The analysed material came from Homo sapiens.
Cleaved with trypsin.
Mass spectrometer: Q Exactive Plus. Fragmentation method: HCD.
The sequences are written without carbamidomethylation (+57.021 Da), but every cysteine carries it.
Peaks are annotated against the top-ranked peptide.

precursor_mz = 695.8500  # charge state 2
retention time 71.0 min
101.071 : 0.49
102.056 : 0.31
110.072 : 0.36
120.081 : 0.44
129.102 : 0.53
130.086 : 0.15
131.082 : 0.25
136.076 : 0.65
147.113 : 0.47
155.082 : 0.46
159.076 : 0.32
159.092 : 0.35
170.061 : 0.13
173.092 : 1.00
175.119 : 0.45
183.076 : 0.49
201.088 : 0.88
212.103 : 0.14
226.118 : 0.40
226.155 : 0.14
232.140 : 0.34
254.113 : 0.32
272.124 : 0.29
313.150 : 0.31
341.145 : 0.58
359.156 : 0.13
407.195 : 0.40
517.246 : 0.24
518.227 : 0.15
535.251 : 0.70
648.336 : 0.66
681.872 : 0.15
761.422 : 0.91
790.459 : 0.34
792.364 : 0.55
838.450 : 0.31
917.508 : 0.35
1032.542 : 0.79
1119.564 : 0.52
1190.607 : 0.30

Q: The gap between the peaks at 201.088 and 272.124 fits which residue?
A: Gap of 71.036 observed, consistent with residue mass 71.037 for alanine (A).

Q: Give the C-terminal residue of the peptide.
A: Residue: lysine (K).

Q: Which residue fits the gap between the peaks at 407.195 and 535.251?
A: The observed gap, 128.056, agrees with the residue mass of glutamine (Q), 128.059.

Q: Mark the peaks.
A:
mz,ion
147.113,y1+ +K
407.195,y3+ +ME
535.251,y4+ +Q
648.336,y5+ +I
761.422,y6+ +L
917.508,y8+ +GV
1032.542,y9+ +N(deam)
1119.564,y10+ +S
1190.607,y11+ +A
201.088,b2+ +EA
272.124,b3+ +A
359.156,b4+ +S
129.102,y1-H2O+
130.086,y1-NH3+
517.246,y4-H2O+
518.227,y4-NH3+
183.076,b2-H2O+
254.113,b3-H2O+
341.145,b4-H2O+
102.056,a1+
173.092,a2+
131.082,int. AS-CO
159.076,int. AS
101.071,Imm-Q

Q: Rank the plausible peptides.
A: EAASN(deam)GVLIQMEK, 0.99

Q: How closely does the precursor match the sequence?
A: The error is +3.2 ppm, given a calculated m/z of 695.8478.

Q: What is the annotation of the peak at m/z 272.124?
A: At m/z 272.124: b3+, corresponding to the first 3 residues (EAA), charge 1+.